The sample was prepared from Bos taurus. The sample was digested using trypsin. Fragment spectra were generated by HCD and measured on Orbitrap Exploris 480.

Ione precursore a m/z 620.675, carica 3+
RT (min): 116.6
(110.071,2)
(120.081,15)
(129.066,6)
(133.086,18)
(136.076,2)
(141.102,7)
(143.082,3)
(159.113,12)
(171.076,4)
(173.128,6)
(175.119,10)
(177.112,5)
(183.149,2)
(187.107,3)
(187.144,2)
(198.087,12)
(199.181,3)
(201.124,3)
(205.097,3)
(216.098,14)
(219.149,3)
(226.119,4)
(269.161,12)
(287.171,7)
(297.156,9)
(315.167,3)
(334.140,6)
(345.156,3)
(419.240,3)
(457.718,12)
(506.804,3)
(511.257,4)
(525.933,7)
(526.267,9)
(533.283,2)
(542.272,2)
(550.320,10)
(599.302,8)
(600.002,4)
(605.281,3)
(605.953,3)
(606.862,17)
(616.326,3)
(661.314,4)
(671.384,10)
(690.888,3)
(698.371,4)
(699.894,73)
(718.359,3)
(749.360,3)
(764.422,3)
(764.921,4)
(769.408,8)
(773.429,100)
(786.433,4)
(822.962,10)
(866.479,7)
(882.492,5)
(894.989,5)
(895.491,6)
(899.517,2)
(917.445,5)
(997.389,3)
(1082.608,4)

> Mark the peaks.
175.119,y1
616.326,y6
786.433,y8
899.517,y9
506.804,y10^2+
550.320,y11^2+
606.862,y12^2+
671.384,y13^2+
699.894,y14^2+
773.429,y15^2+
822.962,y16^2+
866.479,y17^2+
894.989,y18^2+
129.066,b2
216.098,b3
315.167,b4
599.302,y6-NH3
698.371,y7-NH3
769.408,y8-NH3
882.492,y9-NH3
1082.608,y11-NH3
690.888,y14-H2O^2+
764.422,y15-H2O^2+
764.921,y15-NH3^2+
198.087,b3-H2O
297.156,b4-H2O
287.171,a4
159.113,int. SV-CO
173.128,int. IS-CO
187.107,int. SV
201.124,int. IS
205.097,int. FG
334.140,int. FGE
120.081,imm(F)
895.491,y18^2+ M+1

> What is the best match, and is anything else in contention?
AGSVFGEISLLAVGGGNRR
Estimated probability: 0.99
Other contenders: -

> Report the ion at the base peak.
For m/z 773.429, the assignment is y15^2+: the last 15 residues (FGEISLLAVGGGNRR), charge 2+.

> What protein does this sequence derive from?
Cyclic nucleotide-gated channel beta-1 (CNGB1, Q28181), residues 1138 to 1156 (not unique: other genes encoding it, 1).